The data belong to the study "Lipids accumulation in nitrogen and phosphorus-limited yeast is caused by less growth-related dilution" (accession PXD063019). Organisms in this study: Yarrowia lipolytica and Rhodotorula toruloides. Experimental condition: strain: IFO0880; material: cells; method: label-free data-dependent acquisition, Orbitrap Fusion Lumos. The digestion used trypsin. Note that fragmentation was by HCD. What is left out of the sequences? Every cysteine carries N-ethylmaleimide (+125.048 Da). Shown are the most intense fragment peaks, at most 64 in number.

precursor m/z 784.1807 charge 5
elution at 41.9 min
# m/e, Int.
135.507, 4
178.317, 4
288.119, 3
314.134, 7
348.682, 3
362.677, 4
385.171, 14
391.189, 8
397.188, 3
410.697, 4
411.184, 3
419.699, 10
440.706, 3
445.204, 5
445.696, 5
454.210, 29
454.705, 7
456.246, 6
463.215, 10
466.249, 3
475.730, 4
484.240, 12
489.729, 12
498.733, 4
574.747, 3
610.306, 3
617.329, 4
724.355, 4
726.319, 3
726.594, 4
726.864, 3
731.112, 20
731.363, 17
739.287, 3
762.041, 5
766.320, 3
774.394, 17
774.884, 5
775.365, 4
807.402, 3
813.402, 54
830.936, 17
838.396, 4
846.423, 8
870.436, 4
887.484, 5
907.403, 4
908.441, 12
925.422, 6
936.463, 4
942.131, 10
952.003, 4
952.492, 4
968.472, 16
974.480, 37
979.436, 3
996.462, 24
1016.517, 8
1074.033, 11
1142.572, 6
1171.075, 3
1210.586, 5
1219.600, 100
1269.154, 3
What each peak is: 617.33 = y6+; 774.39 = y15++; 830.94 = y16++ +L; 887.48 = y17++ +I; 952.00 = y18++ +E; 1016.52 = y19++ +E; 1074.03 = y20++ +D; 1142.57 = y21++ +H; 762.04 = y21+++; 1171.08 = y22++ +G; 1219.60 = y23++ +P; 813.40 = y23+++; 846.42 = y24+++ +V; 908.44 = y26+++ +DA; 942.13 = y27+++ +T; 974.48 = y28+++ +P; 466.25 = b4+; 610.31 = b6+ +SG; 724.36 = b7+ +N; 362.68 = b7++; 391.19 = b8++ +G; 838.40 = b9+ +G; 419.70 = b9++; 925.42 = b10+ +S; 463.22 = b10++; 996.46 = b11+ +A; 498.73 = b11++; 410.70 = b9-H2O++; 411.18 = b9-NH3++; 907.40 = b10-H2O+; 454.21 = b10-H2O++; 454.71 = b10-NH3++; 979.44 = b11-NH3+; 489.73 = b11-H2O++; 968.47 = a11+; 288.12 = int TDA; 314.13 = int PTD; 385.17 = int APTD; 484.24 = int PTDAV
Likeliest peptide: RHTASGNGGSAPTDAVPGHDEEILSSSRPVSTEGSGQLR
Chance of being right: 99%
Modified residues: none
Error: -0.6 ppm
Intensity explained: 80%
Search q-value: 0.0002
Taxon: Rhodotorula toruloides
Order not shown by the fragments: R1-A4, S5-G6, D14-A15, S25-E33, G34-R39